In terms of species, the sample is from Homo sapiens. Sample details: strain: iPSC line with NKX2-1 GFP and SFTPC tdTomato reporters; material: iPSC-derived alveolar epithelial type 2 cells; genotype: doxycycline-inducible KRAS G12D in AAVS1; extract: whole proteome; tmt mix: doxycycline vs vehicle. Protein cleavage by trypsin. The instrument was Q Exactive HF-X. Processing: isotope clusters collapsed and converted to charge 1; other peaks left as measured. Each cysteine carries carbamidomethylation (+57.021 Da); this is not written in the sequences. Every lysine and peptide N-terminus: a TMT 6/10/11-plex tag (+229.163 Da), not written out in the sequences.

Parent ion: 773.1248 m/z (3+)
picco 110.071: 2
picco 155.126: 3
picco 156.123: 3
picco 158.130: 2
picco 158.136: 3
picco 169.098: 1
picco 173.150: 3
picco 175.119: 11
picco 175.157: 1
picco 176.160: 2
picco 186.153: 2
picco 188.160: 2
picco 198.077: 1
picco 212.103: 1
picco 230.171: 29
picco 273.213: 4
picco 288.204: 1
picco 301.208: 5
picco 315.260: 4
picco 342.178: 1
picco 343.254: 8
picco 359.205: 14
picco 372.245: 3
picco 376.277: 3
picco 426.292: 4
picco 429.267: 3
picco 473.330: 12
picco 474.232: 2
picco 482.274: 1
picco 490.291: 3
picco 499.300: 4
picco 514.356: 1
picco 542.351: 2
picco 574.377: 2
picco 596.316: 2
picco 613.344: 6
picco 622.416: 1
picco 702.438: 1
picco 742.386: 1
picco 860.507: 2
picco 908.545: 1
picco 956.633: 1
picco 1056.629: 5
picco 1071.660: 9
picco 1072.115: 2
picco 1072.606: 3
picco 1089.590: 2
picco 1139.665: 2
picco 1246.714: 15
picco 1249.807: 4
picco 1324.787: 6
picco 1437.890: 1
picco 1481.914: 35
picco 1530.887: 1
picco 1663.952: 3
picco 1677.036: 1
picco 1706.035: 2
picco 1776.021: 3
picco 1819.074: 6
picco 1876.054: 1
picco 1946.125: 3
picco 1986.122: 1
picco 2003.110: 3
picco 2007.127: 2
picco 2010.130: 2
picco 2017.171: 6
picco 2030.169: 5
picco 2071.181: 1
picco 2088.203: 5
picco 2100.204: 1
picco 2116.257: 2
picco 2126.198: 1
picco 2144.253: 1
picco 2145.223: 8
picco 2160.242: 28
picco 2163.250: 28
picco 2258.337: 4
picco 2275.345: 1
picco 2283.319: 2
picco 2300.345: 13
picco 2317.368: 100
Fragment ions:
175.119: y1 +R
288.204: y2 +L
499.300: y4 +PN
613.344: y5 +N
742.386: y6 +E
1246.714: y8 +FK
1776.021: y11 +GKD
1946.125: y13 +GI
2017.171: y14 +A
301.208: b1 +A
372.245: b2 +A
429.267: b3 +G
542.351: b4 +I
956.633: b6 +GK
1071.660: b7 +D
1819.074: b11
2030.169: b13 +PN
482.274: y4-NH3
596.316: y5-NH3
273.213: a1
514.356: a4
2317.368: precursor
230.171: intact tag
ID: AAGIGKDFKENPNLR (0.99)
Theoretical neutral mass: 2316.3522 Da | Precursor error: +0.1 ppm | Intensity explained: 46% | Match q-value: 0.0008 | Protein match: Serine/threonine-protein kinase PRP4 homolog (PRP4K, Q13523) | Organism: Homo sapiens | Order taken from the database: G5-K6, F8-K9, P12-N13